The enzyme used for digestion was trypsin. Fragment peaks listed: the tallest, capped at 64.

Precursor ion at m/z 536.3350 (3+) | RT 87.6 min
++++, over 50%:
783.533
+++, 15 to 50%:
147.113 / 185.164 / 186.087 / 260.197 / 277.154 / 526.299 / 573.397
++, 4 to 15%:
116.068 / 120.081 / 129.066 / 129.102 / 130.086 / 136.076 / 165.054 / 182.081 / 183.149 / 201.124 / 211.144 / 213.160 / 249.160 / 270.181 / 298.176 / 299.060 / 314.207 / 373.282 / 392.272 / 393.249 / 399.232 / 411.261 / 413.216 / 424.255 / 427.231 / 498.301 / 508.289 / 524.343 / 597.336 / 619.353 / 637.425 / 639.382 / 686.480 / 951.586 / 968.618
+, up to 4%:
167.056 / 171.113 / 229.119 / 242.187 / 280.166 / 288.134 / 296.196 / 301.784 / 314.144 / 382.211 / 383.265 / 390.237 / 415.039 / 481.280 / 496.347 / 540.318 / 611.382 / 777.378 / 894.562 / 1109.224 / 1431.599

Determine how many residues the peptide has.
Length: 17 residues.

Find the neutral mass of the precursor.
Using (m/z − 1.00728) × 3, the mass is 1605.983 Da.

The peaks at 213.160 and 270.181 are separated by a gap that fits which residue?
The gap equals 57.021 and corresponds to glycine (G), which has a residue mass of 57.021.

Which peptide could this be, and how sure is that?
VLGAAGGIGQPLSLLLK
Assignment confidence: 99%

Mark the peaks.
147.113 is y1, 260.197 is y2, 373.282 is y3, 573.397 is y5, 686.480 is y6, 783.533 is y7, 392.272 is y7^2, 968.618 is y9, 213.160 is b2, 270.181 is b3, 526.299 is b7, 639.382 is b8, 129.102 is y1-H2O, 130.086 is y1-NH3, 383.265 is y7-H2O^2, 894.562 is y8-NH3, 951.586 is y9-NH3, 508.289 is b7-H2O, 185.164 is a2, 242.187 is a3, 498.301 is a7, 129.066 is int(GA), 171.113 is int(LG), 183.149 is int(PL-CO), 186.087 is int(GQ), 201.124 is int(LS), 211.144 is int(PL), 280.166 is int(PLS-H2O), 296.196 is int(LSL-H2O), 298.176 is int(PLS), 314.207 is int(LSL), 411.261 is int(PLSL), 524.343 is int(PLSLL), 637.425 is int(PLSLLL)